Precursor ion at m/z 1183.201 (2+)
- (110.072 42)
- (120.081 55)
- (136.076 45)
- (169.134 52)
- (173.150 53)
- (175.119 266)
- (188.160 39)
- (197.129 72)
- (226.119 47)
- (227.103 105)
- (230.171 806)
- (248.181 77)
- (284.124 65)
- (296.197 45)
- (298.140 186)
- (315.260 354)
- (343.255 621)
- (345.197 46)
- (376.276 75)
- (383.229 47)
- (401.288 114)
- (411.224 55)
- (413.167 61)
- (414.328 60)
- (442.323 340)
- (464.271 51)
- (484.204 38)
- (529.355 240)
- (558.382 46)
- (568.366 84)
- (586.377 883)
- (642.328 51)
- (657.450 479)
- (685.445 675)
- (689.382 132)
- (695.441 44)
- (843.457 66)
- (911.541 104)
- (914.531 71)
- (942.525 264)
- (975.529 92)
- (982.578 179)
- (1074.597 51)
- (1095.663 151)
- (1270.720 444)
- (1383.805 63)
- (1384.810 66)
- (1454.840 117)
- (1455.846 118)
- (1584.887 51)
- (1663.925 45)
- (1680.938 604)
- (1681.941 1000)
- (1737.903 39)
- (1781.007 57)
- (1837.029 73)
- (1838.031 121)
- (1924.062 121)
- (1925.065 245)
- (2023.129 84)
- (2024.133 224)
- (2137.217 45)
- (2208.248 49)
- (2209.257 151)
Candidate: [+229.1629]-IVSGVPEAIPVVGSAMVELLR 90%
PTMs: a TMT 6/10/11-plex tag on the N-terminus
Molecular formula: C104[13C]4H186N25[15N]O30S
Calculated monoisotopic mass: 2364.3653 Da
Explained intensity: 82%
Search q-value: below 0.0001
Protein match: Cytochrome b6 (petB, Q54711)
Position in protein: 150-170
Species: Synechococcus elongatus
Stretches of unproven order: P6-E7, P10-V11, G13-E18
Fragment matches:
169.134: internal-VP-CO
175.119: y1
197.129: internal-VP
227.103: internal-PE
230.171: whole tag
296.197: internal-PVV
298.140: internal-PEA
315.260: a1
343.255: b1
401.288: y3
411.224: internal-PEAI
414.328: a2
442.323: b2
529.355: b3
558.382: a4
568.366: b4-H2O
586.377: b4
657.450: a5
685.445: b5
911.541: b7
975.529: y9
982.578: b8
1074.597: y10
1095.663: b9
1270.720: y12
1383.805: y13
1384.810: y13 M+1
1454.840: y14
1455.846: y14 M+1
1663.925: y16-NH3
1680.938: y16
1681.941: y16 M+1
1837.029: y18
1838.031: y18 M+1
1924.062: y19
1925.065: y19 M+1
2023.129: y20

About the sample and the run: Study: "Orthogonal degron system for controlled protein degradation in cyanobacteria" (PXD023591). The sample material stems from Synechococcus elongatus PCC 7942 = FACHB-805. Acetone precipitation, TFE-assisted reduction/alkylation, trypsin/LysC digestion, C18 StageTip cleanup, TMT labelling and pooling; nanoLC C18 125-min gradient on Q Exactive HF-X, top-15 HCD DDA. Recorded for this sample: strain: PCC 7942; method: TMT labelling, nanoLC-MS/MS Q Exactive HF-X, HCD DDA; mixed conditions: uninduced, 2 h induced, 4 h induced degron system (3 replicates each). Proteolysis: trypsin.